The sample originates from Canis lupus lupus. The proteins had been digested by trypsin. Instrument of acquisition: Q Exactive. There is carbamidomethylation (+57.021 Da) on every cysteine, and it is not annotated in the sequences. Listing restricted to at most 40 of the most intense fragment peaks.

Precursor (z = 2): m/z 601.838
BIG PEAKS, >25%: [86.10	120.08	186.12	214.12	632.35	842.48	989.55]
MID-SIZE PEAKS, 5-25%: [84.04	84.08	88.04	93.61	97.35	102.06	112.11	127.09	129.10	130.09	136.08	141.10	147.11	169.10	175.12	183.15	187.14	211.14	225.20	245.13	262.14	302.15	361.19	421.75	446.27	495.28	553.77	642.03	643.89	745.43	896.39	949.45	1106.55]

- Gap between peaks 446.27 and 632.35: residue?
  The match is tryptophan (W): gap 186.08, residue mass 186.08.

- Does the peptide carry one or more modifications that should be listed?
  No, none.

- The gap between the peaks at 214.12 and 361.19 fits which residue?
  The observed gap, 147.07, agrees with the residue mass of phenylalanine (F), 147.07.

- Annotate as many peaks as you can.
    175.12 y1
  446.27 y4
  632.35 y5
  745.43 y6
  842.48 y7
  421.75 y7++
  989.55 y8
  495.28 y8++
  214.12 b2
  361.19 b3
  186.12 a2
  183.15 int. PI-CO
  211.14 int. PI
  245.13 int. FP
  86.10 imm. L/I
  120.08 imm. F

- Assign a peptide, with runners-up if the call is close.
  NVFPIWTLGR (high, 99%)

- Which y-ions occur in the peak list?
  y1, y4, y5, y6, y7 and y8.

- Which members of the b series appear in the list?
  b2 and b3.

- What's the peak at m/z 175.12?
  m/z 175.12 represents y1, namely the last residue (R), charge 1+.

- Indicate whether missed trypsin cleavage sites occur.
  Count: 0.